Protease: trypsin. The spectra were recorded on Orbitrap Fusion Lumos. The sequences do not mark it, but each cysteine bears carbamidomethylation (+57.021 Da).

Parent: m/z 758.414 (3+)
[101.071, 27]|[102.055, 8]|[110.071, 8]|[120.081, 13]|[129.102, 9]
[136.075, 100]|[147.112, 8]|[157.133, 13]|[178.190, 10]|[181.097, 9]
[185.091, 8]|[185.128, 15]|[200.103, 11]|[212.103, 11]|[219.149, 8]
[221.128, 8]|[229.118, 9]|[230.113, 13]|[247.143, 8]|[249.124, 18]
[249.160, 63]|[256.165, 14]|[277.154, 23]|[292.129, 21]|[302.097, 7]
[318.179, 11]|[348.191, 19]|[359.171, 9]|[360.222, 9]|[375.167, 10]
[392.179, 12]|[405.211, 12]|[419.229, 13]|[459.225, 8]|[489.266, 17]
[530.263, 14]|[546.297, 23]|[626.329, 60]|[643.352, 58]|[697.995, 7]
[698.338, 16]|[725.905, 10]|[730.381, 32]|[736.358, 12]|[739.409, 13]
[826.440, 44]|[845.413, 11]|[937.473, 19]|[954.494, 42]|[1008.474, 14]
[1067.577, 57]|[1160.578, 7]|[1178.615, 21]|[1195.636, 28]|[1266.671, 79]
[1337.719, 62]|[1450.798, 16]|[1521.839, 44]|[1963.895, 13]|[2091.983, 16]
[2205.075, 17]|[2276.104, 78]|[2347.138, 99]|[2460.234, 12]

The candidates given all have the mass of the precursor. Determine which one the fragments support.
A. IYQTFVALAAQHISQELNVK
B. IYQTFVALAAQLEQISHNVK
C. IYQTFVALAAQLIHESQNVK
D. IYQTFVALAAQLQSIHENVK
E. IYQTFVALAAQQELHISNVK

Choose D, IYQTFVALAAQLQSIHENVK.

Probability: 99%
Annotated peaks: 147.112 [y1+]; 360.222 [y3+]; 489.266 [y4+]; 626.329 [y5+]; 739.409 [y6+]; 826.440 [y7+]; 954.494 [y8+]; 1067.577 [y9+]; 1195.636 [y10+]; 1266.671 [y11+]; 1337.719 [y12+]; 1450.798 [y13+]; 725.905 [y13++]; 1521.839 [y14+]; 277.154 [b2+]; 405.211 [b3+]; 129.102 [y1-H2O+]; 937.473 [y8-NH3+]; 1178.615 [y10-NH3+]; 249.160 [a2+]; 157.133 [int(AL-CO)]; 185.128 [int(AL)]; 200.103 [int(AQ)]; 212.103 [int(QT-H2O)]; 219.149 [int(FV-CO)]; 221.128 [int(TF-CO)]; 230.113 [int(QT)]; 247.143 [int(FV)]; 249.124 [int(TF)]; 256.165 [int(ALA)]; 292.129 [int(YQ)]; 318.179 [int(FVA)]; 348.191 [int(TFV)]; 419.229 [int(TFVA)]; 101.071 [imm. Q]; 102.055 [imm. E]; 110.071 [imm. H]; 120.081 [imm. F]; 136.075 [imm. Y]
Probable co-eluting peptide: KHEAFESDLAAHQDRVEQIAAIAQELNELDYYDSPSVNAR, charge 6, m/z 758.04; its peaks: 546.297 [y5+]; 643.352 [y6+]; 730.381 [y7+]; 845.413 [y8+]; 1008.474 [y9+]; 2091.983 [b18+]; 2205.075 [b19+]; 2276.104 [b20+]; 2347.138 [b21+]; 2460.234 [b22+]